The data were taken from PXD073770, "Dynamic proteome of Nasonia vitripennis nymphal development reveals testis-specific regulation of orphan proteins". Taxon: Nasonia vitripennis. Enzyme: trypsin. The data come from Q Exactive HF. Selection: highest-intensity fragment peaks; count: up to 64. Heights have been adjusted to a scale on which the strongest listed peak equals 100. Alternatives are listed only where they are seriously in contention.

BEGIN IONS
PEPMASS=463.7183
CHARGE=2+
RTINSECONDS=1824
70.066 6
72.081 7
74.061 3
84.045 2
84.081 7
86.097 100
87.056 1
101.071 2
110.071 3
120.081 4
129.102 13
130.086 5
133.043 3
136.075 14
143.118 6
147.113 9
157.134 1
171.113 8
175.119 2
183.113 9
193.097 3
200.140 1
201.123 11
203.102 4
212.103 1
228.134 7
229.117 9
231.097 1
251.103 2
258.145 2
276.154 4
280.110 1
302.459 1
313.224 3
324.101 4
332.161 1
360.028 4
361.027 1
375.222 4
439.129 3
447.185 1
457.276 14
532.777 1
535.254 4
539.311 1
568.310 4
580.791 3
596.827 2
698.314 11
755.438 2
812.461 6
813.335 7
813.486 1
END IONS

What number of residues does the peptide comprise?
The peptide has 7 residues.

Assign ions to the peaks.
72.081 immonium V; 84.045 immonium E-H2O; 84.081 immonium K-NH3; 86.097 immonium L/I; 129.102 y1-H2O; 130.086 y1-NH3; 133.043 immonium C(cam); 136.075 immonium Y; 147.113 y1; 201.123 a2; 229.117 b2; 258.145 y2-H2O; 276.154 y2; 324.101 int(YC(cam)); 375.222 y3; 439.129 int(DYC(cam)); 535.254 y4; 698.314 y5; 813.335 y6

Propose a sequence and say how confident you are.
LDYC(cam)VEK
Probability: 99%

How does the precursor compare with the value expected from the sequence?
We calculate m/z 463.7180, so the error is +0.6 ppm.

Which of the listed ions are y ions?
y1, y2, y3, y4, y5 and y6.